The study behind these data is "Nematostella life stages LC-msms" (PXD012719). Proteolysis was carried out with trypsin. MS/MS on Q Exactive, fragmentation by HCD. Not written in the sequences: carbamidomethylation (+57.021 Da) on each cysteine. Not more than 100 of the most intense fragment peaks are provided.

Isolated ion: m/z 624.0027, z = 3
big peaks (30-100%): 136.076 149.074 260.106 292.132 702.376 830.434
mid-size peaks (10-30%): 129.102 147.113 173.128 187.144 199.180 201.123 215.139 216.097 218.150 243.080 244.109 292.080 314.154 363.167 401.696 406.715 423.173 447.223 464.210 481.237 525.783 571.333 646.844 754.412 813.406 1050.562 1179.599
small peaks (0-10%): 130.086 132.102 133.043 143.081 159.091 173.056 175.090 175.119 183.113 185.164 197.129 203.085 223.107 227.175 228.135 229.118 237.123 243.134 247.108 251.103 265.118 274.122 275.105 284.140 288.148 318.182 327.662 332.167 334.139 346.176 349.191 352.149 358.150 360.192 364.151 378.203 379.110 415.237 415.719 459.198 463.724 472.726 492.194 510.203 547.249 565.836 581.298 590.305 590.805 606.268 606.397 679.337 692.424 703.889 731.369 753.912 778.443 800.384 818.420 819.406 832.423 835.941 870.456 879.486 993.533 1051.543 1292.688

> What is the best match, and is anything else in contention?
LSYTIIEGNTGDKFLAK 0.99

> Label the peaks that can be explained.
129.102: y(1)-H2O; 130.086: y(1)-NH3; 136.076: Imm-Y; 147.113: y(1); 173.128: a(2); 183.113: b(2)-H2O; 201.123: b(2); 218.150: y(2); 334.139: internal-SYT-H2O; 346.176: b(3)-H2O; 352.149: internal-SYT; 360.192: internal-YTI-H2O; 378.203: internal-YTI; 447.223: b(4)-H2O; 525.783: y(10)++; 581.298: y(11)-H2O++; 590.305: y(11)++; 590.805: y(11)++ isotope; 606.397: y(5); 646.844: y(12)++; 753.912: y(14)++; 754.412: y(14)++ isotope; 778.443: y(7); 818.420: b(15)-NH3++; 879.486: y(8); 993.533: y(9); 1050.562: y(10); 1179.599: y(11); 1292.688: y(12)

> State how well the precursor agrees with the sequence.
The deviation from the calculated m/z of 624.0034 is -1.1 ppm.

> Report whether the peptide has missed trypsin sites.
1, after K13.

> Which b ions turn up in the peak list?
b2.

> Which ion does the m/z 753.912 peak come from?
m/z: 753.912 | Ion: y(14)++ | Description: the last 14 residues (TIIEGNTGDKFLAK), charge 2+